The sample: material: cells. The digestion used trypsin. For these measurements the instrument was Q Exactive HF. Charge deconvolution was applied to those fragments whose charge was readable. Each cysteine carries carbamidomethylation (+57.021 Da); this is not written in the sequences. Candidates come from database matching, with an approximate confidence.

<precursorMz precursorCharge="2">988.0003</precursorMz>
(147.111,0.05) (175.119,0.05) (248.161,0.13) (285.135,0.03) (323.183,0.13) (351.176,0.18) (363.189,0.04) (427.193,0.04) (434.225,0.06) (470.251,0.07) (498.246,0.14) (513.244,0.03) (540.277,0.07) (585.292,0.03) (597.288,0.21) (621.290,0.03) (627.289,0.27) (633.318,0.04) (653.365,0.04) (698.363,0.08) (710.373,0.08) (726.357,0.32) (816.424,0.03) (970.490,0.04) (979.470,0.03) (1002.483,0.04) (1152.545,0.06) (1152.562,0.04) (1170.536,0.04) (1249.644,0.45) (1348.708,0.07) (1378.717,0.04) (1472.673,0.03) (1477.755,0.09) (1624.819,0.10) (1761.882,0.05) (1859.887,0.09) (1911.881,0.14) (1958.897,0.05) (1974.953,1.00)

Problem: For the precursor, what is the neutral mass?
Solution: A neutral mass of 1973.986 Da follows from (m/z − 1.00728) × 2.

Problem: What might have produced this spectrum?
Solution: AAAHFEVPSQNLIYADTK
Chance of being right: 0.99

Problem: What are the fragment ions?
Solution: 1249.64 = y(11), 726.36 = b(7), 627.29 = b(6), 597.29 = y(5), 351.18 = b(4), 498.25 = b(5), 323.18 = a(4), 248.16 = y(2), 1624.82 = y(14), 1477.76 = y(13), 698.36 = a(7), 710.37 = y(6), 470.25 = a(5), 1348.71 = y(12), 540.28 = int. PSQNL, 434.23 = y(4), 1152.55 = b(11), 147.11 = y(1), 1761.88 = y(15), 1378.72 = b(13), 427.19 = int. PSQN, 653.37 = int. PSQNLI, 633.32 = b(12)++, 363.19 = y(3), 285.14 = int. HF, 513.24 = int. HFEV

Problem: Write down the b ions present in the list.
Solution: b4, b5, b6, b7, b11, b12 and b13.

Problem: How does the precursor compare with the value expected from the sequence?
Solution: Theoretical m/z 987.9996; mass error +0.7 ppm.

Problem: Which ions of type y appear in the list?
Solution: y1, y2, y3, y4, y5, y6, y11, y12, y13, y14 and y15.